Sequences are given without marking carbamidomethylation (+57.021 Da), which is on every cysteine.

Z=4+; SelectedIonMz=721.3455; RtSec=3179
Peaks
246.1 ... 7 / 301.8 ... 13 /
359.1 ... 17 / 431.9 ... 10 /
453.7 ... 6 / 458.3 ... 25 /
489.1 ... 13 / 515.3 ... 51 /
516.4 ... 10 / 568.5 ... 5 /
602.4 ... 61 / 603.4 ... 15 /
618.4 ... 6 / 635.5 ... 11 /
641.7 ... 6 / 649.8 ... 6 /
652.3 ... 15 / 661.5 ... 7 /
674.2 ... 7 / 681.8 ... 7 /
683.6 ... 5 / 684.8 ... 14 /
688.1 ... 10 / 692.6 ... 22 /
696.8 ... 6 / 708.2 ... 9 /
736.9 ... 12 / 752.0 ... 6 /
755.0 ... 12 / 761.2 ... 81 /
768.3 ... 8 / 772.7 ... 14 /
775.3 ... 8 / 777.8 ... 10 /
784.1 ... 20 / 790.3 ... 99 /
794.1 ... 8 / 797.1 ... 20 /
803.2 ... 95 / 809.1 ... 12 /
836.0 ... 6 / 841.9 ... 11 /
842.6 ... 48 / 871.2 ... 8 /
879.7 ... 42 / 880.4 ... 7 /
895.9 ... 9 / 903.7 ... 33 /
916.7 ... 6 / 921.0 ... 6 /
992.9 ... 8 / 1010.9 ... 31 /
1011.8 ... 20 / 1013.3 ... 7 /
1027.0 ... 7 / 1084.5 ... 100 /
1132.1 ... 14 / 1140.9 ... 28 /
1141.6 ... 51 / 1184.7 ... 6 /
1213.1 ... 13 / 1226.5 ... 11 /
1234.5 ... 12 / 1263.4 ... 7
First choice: DKDDQEWESTS(+79.97)PPKPTVFISGVIAR
Chance of being right: 0.85
Other contenders: DKDDQEWESTSPPKPT(+79.97)VFISGVIAR (prob. 0.05); DKDDQEWES(+79.97)TSPPKPTVFISGVIAR (prob. 0.05)
The peaks do not settle the modification site.
Theoretical neutral mass: 2881.3535 Da
Precursor mass error: -0.2 ppm
Explained intensity: 55%
Bonds covered: 8 of 24
From protein: Death-associated protein 1 (Dap, Q91XC8)
Neutral mass: 2881.353 Da
Stretches of unproven order: D1-T10, S11-V17, V22-I23
Assignments, assuming the first: 246.1 is y_2 | 301.8 is b_5++ or y_6++ | 359.1 is b_3 or y_3 | 431.9 is y_8++ | 458.3 is y_4 | 515.3 is y_5 | 516.4 is y_5 iso1 | 602.4 is y_6 | 603.4 is y_6 iso1 | 635.5 is y_12-H2O++ or b_16-H2O+++ | 652.3 is b_11-H3PO4++ | 761.2 is y_20+++ or b_19+++ | 790.3 is b_20+++ | 879.7 is b_23+++ | 903.7 is b_24+++ | 1010.9 is b_17++ | 1084.5 is b_18++ | 1132.1 is b_19-H2O++ or y_20-H2O++ | 1140.9 is b_19++ or y_20++ | 1184.7 is b_20++ | 1213.1 is b_21++ | 1234.5 is b_10

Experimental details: Sample origin: Mus musculus. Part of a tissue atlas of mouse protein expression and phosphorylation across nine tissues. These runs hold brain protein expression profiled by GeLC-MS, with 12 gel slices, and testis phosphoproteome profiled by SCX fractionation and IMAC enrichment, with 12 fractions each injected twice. Sample conditions: run type: fraction series; material: testis; extract: phosphopeptides, SCX-IMAC enrichment; fraction: 10. Protein digestion was performed with trypsin. Spectra were recorded on LTQ Orbitrap using CID fragmentation. Fragments were measured at unit resolution, so match them within 0.5 m/z.